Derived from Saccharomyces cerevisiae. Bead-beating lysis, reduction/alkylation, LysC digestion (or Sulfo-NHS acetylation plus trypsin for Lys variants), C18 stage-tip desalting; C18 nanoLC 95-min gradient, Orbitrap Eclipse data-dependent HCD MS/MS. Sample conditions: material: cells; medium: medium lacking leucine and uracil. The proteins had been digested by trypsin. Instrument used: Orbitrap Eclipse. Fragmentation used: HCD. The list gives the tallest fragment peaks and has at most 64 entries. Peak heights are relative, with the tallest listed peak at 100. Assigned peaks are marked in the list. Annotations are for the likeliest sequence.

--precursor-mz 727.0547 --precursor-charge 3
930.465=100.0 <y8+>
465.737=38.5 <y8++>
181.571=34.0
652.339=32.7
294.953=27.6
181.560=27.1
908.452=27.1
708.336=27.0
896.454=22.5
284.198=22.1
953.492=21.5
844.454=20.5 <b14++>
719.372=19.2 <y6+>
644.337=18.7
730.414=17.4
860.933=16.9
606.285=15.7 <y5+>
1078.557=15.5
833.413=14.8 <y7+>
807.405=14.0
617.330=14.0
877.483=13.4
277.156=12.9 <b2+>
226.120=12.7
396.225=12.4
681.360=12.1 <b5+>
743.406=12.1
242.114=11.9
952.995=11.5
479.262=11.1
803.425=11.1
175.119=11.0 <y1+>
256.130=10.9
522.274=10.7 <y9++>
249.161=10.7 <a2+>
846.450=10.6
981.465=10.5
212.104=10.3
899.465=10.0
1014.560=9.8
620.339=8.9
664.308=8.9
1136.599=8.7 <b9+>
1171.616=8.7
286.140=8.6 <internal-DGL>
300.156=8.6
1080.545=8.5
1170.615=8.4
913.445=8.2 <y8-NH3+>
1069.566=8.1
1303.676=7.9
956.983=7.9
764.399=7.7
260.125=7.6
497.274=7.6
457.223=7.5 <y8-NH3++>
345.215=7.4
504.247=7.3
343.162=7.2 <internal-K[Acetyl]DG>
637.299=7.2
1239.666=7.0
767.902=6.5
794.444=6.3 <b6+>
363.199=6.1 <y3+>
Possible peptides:
#1 YLIQYIK[Acetyl]DGLPNLNESTR [0.99]
Calculated mass: 2178.1321 Da | Error: +4.7 ppm | Bond coverage: 11 of 17 | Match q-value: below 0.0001 | Observed mass: 2178.142 Da | Stretches of unproven order: Y1-L2, I3-Y5, K7-G9, S16-T17
Probably co-isolated: VALTGLTIAEYFR (2+), giving 284.198 [b3+], 899.465 [y7+], 1069.566 [y9+], 1170.615 [y10+]